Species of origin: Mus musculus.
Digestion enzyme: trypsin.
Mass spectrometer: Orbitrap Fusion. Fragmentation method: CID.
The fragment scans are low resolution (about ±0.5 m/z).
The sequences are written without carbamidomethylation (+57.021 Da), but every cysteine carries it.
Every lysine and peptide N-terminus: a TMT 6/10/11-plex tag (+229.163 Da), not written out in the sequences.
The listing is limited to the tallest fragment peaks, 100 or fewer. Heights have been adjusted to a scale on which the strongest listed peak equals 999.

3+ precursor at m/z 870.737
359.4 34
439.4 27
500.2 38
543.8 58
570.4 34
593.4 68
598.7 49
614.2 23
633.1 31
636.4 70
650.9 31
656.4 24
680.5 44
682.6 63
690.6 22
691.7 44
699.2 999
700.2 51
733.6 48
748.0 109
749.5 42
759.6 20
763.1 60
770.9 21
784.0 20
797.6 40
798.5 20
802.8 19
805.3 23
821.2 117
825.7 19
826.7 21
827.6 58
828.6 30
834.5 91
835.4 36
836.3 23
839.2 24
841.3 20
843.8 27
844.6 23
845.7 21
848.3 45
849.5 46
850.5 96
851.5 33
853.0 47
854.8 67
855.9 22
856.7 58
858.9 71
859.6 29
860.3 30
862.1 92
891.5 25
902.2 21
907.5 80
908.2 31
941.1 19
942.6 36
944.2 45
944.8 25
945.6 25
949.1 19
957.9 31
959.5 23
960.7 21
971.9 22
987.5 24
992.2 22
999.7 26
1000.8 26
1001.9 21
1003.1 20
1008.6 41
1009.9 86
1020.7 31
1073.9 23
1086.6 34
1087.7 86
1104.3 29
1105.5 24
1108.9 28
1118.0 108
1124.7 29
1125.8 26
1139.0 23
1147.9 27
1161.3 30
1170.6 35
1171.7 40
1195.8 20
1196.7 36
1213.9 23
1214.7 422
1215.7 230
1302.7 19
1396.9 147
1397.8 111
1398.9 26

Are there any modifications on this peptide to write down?
No, none to report.

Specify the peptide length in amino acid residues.
21 residues.

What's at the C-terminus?
Arginine [R].

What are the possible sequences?
ESYAFDGSQPPEEFGFSFSPR
Probability correct: 99%

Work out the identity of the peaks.
b4 at 680.5 | y12++ at 699.2 | b5 at 827.6 | b5 isotope at 828.6 | b14++ at 907.5 | b6 at 942.6 | b7 at 999.7 | b16++ at 1009.9 | b8 at 1086.6 | b9 at 1214.7 | b9 isotope at 1215.7 | y12 at 1396.9 | y12 isotope at 1397.8

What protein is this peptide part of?
HCLS1-associated protein X-1 (Hax1, O35387), residues 51 to 71.